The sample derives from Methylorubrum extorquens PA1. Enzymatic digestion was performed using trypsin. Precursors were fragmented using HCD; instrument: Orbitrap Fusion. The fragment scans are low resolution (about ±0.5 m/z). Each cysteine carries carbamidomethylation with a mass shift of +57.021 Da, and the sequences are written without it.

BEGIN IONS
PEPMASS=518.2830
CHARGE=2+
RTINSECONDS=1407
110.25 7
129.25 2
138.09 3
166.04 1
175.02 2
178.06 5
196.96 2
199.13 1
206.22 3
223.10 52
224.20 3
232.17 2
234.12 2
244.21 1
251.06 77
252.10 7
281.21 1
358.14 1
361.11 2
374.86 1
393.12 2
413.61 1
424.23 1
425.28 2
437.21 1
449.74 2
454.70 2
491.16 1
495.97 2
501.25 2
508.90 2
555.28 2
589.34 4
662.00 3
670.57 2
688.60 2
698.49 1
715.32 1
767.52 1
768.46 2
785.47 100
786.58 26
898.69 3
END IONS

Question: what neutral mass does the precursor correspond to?
Evaluating 2 × (m/z − 1.00728) gives 1034.551 Da.

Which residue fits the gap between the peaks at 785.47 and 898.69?
The peaks are 113.22 apart, matching leucine or isoleucine (L/I) with residue mass 113.08.

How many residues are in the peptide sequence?
Number of residues: 9.

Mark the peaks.
y2: 232.17
y3: 361.11
y5: 589.34
y7: 785.47
y7²⁺: 393.12
y8: 898.69
b2: 251.06
b2-NH3: 234.12
a2: 223.10
y7 M+1: 786.58

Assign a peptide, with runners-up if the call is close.
HLPVVEEGR
Posterior probability: 99%
Other possibilities: n/a